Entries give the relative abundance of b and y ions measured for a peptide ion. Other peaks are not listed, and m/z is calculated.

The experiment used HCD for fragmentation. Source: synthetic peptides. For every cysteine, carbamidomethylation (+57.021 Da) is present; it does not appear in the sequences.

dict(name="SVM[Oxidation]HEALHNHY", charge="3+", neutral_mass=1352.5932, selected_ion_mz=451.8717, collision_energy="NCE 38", mz=[182.081, 187.108, 285.625, 319.140, 334.143, 342.167, 377.685, 433.183, 461.216, 471.202, 510.736, 518.237, 570.242, 584.254, 600.245, 671.282, 683.326, 754.363, 784.366, 883.406, 1020.465], intensity=[47, 52, 19, 100, 10, 4, 3, 49, 8, 14, 39, 10, 45, 17, 26, 26, 16, 30, 8, 38, 7], ann=["y1", "b2", "y4++", "y2", "b3", "y5++", "y6++", "y3", "b8++", "b4", "y8++", "b9++", "y4", "y9++", "b5", "b6", "y5", "y6", "b7", "y7", "y8"])

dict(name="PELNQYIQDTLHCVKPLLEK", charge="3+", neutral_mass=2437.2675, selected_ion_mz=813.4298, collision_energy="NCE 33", mz=[147.113, 227.103, 276.155, 340.187, 389.239, 454.230, 562.318, 582.288, 599.376, 669.384, 726.898, 727.471, 745.352, 790.927, 847.469, 858.436, 929.001, 986.570, 993.030, 1050.051, 1106.593, 1123.629, 1171.115], intensity=[20, 100, 15, 40, 14, 24, 22, 16, 40, 6, 11, 16, 8, 8, 33, 8, 25, 21, 9, 23, 20, 16, 9], ann=["y1", "b2", "y2", "b3", "y3", "b4", "y9++", "b5", "y5", "y11++", "y12++", "y6", "b6", "y13++", "y14++", "b7", "y15++", "y8", "y16++", "y17++", "y18++", "y9", "y19++"])

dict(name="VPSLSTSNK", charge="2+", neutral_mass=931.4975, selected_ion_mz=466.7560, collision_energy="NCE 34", mz=[147.113, 197.128, 261.156, 284.160, 348.188, 417.222, 449.235, 536.267, 649.352, 736.384, 833.436], intensity=[14, 12, 5, 3, 6, 100, 7, 25, 24, 55, 26], ann=["y1", "b2", "y2", "b3", "y3", "y8++", "y4", "y5", "y6", "y7", "y8"])

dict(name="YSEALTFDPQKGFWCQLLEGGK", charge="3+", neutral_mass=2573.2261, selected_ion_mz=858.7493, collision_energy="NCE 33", mz=[147.113, 204.134, 251.103, 261.156, 380.145, 390.198, 451.182, 452.731, 503.282, 564.266, 616.366, 665.314, 711.864, 744.425, 775.893, 824.419, 881.933, 904.456, 955.467, 1005.991, 1062.533, 1090.535, 1098.051, 1162.573, 1206.089, 1237.603, 1294.625, 1422.720, 1484.706, 1647.831], intensity=[7, 13, 45, 64, 26, 45, 35, 2, 35, 4, 18, 4, 14, 11, 4, 100, 17, 27, 15, 41, 19, 23, 13, 11, 7, 7, 40, 13, 3, 10], ann=["y1", "y2", "b2", "y3", "b3", "y4", "b4", "y8++", "y5", "b5", "y6", "b6", "y12++", "y7", "y13++", "y14++", "y15++", "y8", "y16++", "y17++", "y18++", "y9", "y19++", "y20++", "y21++", "y10", "y11", "y12", "b13", "y14"])

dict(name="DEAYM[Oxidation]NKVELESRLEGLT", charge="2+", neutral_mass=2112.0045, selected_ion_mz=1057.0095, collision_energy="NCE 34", mz=[120.066, 233.150, 245.077, 316.114, 479.177, 532.298, 626.213, 687.385, 688.399, 740.256, 744.407, 775.431, 791.364, 817.925, 847.906, 868.351, 899.456, 904.473, 912.428, 934.975, 940.938, 967.419, 997.480, 999.496, 1017.557, 1096.462, 1146.600, 1245.668, 1373.763, 1487.806], intensity=[3, 2, 70, 100, 28, 1, 10, 6, 8, 3, 8, 45, 5, 11, 3, 4, 9, 30, 6, 11, 5, 11, 5, 9, 33, 4, 68, 53, 10, 9], ann=["y1", "y2", "b2", "b3", "b4", "y5", "b5", "y12++", "y6", "b6", "y13++", "y7", "b13++", "y14++", "b14++", "b7", "y15++", "y8", "b15++", "y16++", "b16++", "b8", "b17++", "y17++", "y9", "b9", "y10", "y11", "y12", "y13"])

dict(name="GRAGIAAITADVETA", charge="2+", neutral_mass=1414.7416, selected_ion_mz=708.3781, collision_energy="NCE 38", mz=[191.103, 299.177, 355.719, 406.243, 455.272, 499.275, 526.310, 597.347, 710.431, 811.478, 882.516, 997.543, 1096.611, 1225.654], intensity=[30, 4, 3, 9, 7, 3, 9, 29, 33, 8, 8, 100, 10, 7], ann=["y2", "b7++", "b8++", "b9++", "b5", "b11++", "b6", "b7", "b8", "b9", "b10", "b11", "b12", "b13"])

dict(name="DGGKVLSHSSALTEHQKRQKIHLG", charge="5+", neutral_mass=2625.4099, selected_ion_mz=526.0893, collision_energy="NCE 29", mz=[173.056, 189.123, 230.077, 326.182, 358.172, 397.711, 415.583, 441.227, 457.241, 458.597, 492.279, 520.262, 553.653, 554.341, 570.325, 576.804, 582.664, 611.674, 622.870, 657.357, 657.361, 686.371, 687.392, 737.916, 794.458, 829.976, 873.492], intensity=[17, 50, 9, 20, 7, 33, 46, 25, 19, 9, 22, 100, 13, 44, 19, 11, 40, 99, 56, 59, 59, 23, 28, 37, 23, 18, 9], ann=["b2", "y2", "b3", "y3", "b4", "b8++", "y10+++", "b9++", "b5", "y11+++", "y12+++", "b11++", "y14+++", "y9++", "b6", "b12++", "y15+++", "y16+++", "y10++", "b7", "y17+++", "y18+++", "y11++", "y12++", "y13++", "y14++", "y15++"])

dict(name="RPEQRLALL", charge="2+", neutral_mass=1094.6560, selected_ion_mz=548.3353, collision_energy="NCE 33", mz=[132.102, 245.186, 254.161, 334.185, 383.204, 390.727, 426.246, 470.285, 482.788, 585.408, 713.467, 842.509, 939.562], intensity=[38, 27, 15, 28, 33, 7, 26, 15, 44, 6, 51, 18, 100], ann=["y1", "y2", "b2", "b5++", "b3", "b6++", "b7++", "y8++", "b8++", "y5", "y6", "y7", "y8"])

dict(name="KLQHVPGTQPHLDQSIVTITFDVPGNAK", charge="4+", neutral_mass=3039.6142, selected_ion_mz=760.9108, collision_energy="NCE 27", mz=[147.113, 218.150, 332.193, 389.214, 424.219, 474.743, 486.267, 495.280, 556.294, 585.336, 593.988, 606.372, 627.011, 660.694, 668.878, 700.362, 727.383, 732.071, 761.066, 790.421, 833.937, 847.431, 890.479, 940.013, 948.479, 989.553, 990.537, 1047.079, 1162.610], intensity=[6, 3, 4, 3, 5, 3, 100, 3, 8, 28, 6, 17, 4, 26, 3, 54, 3, 17, 100, 7, 31, 60, 43, 41, 55, 7, 25, 9, 11], ann=["y1", "y2", "y3", "y4", "y8++", "y9++", "y5", "b9++", "b15+++", "y6", "b16+++", "b5", "b17+++", "b18+++", "b12++", "y7", "y20+++", "b20+++", "y21+++", "b14++", "b15++", "y8", "b16++", "b17++", "y9", "b9", "b18++", "b19++", "y11"])

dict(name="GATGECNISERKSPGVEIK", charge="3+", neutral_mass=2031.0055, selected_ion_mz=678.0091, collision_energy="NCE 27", mz=[129.066, 147.113, 230.114, 260.197, 287.135, 416.178, 507.309, 615.346, 642.382, 652.307, 671.888, 695.823, 728.910, 729.414, 772.860, 808.925, 822.394, 873.446, 886.915, 901.957, 943.457, 952.481], intensity=[13, 11, 16, 24, 4, 5, 4, 20, 11, 3, 8, 3, 16, 15, 3, 61, 2, 31, 24, 100, 13, 41], ann=["b2", "y1", "b3", "y2", "b4", "b5", "y9++", "y11++", "y6", "b12++", "y12++", "b13++", "y13++", "y7", "b15++", "y14++", "b16++", "y15++", "b17++", "y16++", "b18++", "y17++"])

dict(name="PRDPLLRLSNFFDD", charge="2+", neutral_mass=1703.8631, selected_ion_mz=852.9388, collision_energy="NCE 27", mz=[134.045, 254.161, 369.188, 524.817, 581.838, 655.372, 728.907, 786.420, 1336.690, 1451.717], intensity=[1, 10, 59, 2, 3, 4, 4, 100, 40, 4], ann=["y1", "b2", "b3", "b9++", "b10++", "b11++", "b12++", "b13++", "y11", "y12"])